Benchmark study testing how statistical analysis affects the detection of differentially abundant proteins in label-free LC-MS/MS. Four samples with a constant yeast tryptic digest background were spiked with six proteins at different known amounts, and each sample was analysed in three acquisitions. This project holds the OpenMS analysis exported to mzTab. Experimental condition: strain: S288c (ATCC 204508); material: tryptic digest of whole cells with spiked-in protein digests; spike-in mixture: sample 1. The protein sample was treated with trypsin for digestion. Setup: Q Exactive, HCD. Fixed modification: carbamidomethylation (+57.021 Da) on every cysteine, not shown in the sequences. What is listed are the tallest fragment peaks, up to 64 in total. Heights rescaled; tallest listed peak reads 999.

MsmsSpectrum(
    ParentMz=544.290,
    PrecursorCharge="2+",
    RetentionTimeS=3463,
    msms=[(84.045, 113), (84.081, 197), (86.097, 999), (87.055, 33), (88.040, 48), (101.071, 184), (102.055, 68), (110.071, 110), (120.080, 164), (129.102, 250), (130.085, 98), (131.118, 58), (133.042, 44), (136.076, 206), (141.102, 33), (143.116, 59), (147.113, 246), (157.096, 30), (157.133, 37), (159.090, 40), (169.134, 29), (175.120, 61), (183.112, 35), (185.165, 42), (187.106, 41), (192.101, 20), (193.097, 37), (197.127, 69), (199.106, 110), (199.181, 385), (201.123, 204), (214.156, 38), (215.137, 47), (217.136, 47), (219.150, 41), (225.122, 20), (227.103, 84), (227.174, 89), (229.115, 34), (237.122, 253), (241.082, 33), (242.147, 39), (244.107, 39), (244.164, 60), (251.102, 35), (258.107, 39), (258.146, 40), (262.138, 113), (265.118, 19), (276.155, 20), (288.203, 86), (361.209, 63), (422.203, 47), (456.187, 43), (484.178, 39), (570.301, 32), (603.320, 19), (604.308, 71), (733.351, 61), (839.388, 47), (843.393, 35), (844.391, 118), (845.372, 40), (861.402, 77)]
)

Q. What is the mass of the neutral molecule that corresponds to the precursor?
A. A neutral mass of 1086.565 Da follows from (m/z − 1.00728) × 2.

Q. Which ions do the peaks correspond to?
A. 147.113 = y1 +K; 262.138 = y2 +D; 361.209 = y3 +V; 604.308 = y5 +GW; 733.351 = y6 +E; 861.402 = y7 +Q; 227.174 = b2 +LL; 129.102 = y1-H2O; 130.085 = y1-NH3; 843.393 = y7-H2O; 844.391 = y7-NH3; 422.203 = y7-H2O++; 199.181 = a2; 244.107 = int GW; 258.107 = int QE; 84.045 = E-H2O immonium; 84.081 = K-NH3 immonium; 86.097 = L/I immonium; 88.040 = D immonium; 101.071 = Q immonium; 102.055 = E immonium; 159.090 = W immonium

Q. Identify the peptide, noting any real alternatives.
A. LLQEGWVDK
Match probability: 0.99

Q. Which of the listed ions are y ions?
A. y1, y2, y3, y5, y6 and y7.

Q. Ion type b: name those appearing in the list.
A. b2.

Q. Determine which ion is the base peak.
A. m/z 86.097 is identified as L/I immonium, representing the immonium ion of leucine or isoleucine.

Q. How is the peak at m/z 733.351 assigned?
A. The signal at m/z 733.351 corresponds to y6, namely the last 6 residues (EGWVDK), charge 1+.